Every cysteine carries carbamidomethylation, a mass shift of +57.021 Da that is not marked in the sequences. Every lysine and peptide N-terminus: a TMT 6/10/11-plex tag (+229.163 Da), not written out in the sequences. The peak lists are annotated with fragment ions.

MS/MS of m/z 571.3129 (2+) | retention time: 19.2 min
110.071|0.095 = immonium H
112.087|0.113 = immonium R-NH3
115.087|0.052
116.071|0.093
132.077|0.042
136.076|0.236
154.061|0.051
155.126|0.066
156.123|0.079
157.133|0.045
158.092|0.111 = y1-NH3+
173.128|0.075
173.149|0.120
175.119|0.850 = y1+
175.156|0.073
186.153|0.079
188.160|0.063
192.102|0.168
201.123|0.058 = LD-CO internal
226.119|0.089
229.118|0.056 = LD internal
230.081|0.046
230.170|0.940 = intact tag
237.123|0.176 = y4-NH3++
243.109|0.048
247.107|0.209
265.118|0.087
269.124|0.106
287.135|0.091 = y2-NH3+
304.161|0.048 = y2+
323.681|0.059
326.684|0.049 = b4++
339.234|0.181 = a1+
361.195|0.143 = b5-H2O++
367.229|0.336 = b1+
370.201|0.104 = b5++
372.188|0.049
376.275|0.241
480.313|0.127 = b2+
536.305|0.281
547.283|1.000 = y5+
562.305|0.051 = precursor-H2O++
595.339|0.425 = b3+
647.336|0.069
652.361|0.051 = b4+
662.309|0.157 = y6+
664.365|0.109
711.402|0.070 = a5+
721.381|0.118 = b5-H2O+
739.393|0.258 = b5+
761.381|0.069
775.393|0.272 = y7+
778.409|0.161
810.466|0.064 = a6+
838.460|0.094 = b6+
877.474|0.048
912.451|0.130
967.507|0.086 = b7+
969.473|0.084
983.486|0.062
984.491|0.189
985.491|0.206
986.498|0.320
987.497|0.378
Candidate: HLDGSVER
Posterior probability: 99%
Modified residues: only the fixed ones; Calculated monoisotopic mass: 1140.6090 Da; From protein: T-cell surface glycoprotein CD3 delta chain (Cd3d, P19377); Position in protein: 43-50; Taxon: Rattus norvegicus

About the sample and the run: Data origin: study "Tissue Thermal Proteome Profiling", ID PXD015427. Sample from Rattus norvegicus. The enzyme used for digestion was trypsin. Recorded with HCD fragmentation (instrument: Q Exactive).